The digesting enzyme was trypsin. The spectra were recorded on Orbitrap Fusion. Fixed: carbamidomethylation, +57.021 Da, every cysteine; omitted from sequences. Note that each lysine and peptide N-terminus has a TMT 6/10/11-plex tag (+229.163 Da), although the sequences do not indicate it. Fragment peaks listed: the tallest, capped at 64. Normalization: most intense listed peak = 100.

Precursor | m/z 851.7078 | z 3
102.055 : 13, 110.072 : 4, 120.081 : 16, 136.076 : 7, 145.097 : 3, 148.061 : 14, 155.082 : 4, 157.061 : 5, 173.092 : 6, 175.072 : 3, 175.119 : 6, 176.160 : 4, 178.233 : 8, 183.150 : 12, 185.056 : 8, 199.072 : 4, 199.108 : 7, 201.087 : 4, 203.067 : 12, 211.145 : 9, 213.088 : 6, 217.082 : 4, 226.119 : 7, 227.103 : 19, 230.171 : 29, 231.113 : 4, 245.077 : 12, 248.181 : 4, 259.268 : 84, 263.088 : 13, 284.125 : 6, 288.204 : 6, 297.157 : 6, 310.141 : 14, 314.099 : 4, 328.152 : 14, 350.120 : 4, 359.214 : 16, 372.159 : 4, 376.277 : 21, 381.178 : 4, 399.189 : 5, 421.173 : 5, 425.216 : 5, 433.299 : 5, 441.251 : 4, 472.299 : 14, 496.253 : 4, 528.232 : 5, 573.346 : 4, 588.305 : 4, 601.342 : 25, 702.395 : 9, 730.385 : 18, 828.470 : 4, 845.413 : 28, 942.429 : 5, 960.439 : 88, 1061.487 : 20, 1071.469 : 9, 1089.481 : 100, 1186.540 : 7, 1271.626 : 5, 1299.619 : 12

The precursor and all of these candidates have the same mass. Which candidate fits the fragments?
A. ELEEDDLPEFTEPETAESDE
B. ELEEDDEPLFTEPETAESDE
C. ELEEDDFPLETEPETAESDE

B, which is ELEEDDEPLFTEPETAESDE. Count the b and y ions that match: 10 for A, 12 for B and 9 for C.

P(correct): 99%
Annotated peaks:
1089.48 → b7
960.44 → b6
230.17 → tag ion
845.41 → b5
601.34 → b3
1061.49 → a7
227.10 → int(EP)
730.39 → b4
359.21 → b1
120.08 → imm F
148.06 → y1
472.30 → b2
310.14 → int(TEP-H2O)
328.15 → int(TEP)
102.06 → imm E
263.09 → y2
183.15 → int(PL-CO)
245.08 → y2-H2O
203.07 → int(SD)
1299.62 → b9
211.15 → int(PL)
1071.47 → b7-H2O
185.06 → int(SD-H2O)
199.11 → int(EP-CO)
1186.54 → b8
173.09 → int(TA)
399.19 → int(PETA)
942.43 → b6-H2O
1271.63 → a9
528.23 → int(PETAE)
155.08 → int(TA-H2O)
588.31 → int(PLFTE)
217.08 → int(ES)
573.35 → a3
199.07 → int(ES-H2O)
350.12 → y3
201.09 → int(AE)
145.10 → int(TA-CO)
175.07 → int(SD-CO)